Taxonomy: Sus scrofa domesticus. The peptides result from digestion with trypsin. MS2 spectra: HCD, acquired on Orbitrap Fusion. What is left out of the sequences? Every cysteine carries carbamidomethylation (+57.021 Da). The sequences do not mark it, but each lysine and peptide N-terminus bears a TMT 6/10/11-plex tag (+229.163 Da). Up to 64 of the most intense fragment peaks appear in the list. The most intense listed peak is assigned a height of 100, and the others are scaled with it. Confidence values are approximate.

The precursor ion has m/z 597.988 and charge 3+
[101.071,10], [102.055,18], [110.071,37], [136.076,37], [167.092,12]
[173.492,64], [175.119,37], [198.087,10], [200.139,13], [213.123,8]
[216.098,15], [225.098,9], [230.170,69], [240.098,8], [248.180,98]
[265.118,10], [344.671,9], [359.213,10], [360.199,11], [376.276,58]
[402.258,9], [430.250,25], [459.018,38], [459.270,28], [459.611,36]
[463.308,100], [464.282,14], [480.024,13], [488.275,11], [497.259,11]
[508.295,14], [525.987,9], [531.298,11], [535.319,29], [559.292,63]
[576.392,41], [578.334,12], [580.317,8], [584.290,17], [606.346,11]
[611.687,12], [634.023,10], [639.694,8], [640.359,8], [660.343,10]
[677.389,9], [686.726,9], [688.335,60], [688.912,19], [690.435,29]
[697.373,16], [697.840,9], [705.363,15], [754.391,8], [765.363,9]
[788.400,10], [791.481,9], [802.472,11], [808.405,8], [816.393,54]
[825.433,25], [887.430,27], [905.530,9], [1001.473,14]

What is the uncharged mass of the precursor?
The calculation (m/z − 1.00728) × 3 returns 1790.942 Da.

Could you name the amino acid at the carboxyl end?
It is lysine (K).

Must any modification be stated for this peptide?
No, there is none to report.

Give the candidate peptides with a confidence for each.
EAEEQANTNLSK
How sure: 0.99

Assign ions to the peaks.
Imm-Q 101.07
Imm-E 102.06
cleaved tag 230.17
b(1) 359.21
y(1) 376.28
a(2) 402.26
b(2) 430.25
y(2) 463.31
a(3) 531.30
b(3) 559.29
y(3) 576.39
a(4) 660.34
b(4) 688.34
y(4) 690.44
a(5) 788.40
y(5) 791.48
b(5) 816.39
b(6) 887.43
y(6) 905.53
b(7) 1001.47

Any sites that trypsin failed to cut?
Count: 0.

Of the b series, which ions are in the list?
b1, b2, b3, b4, b5, b6 and b7.